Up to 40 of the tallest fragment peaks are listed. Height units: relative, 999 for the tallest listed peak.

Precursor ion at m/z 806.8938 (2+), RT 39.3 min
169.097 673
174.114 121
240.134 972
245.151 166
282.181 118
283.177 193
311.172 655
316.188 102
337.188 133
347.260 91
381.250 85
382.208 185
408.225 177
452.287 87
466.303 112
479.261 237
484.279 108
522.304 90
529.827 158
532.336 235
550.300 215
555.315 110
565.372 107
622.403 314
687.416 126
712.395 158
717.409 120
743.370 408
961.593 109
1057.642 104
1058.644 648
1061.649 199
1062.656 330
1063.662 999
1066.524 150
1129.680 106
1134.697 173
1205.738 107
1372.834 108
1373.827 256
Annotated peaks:
282.181	y2 +PR(+10)
1066.524	y10
Top hit: TTSSAVTETGPPAMPR(+10)
Match confidence: less likely

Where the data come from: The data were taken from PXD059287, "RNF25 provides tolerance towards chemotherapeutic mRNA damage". Source species: Homo sapiens. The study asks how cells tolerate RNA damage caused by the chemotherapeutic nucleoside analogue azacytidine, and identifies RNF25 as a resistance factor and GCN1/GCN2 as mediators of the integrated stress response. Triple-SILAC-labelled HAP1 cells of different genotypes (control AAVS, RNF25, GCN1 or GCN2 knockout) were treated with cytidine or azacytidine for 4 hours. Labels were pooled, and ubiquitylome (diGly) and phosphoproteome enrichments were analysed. The peptides come from proteins digested with trypsin. Instrument: Q Exactive Plus, HCD.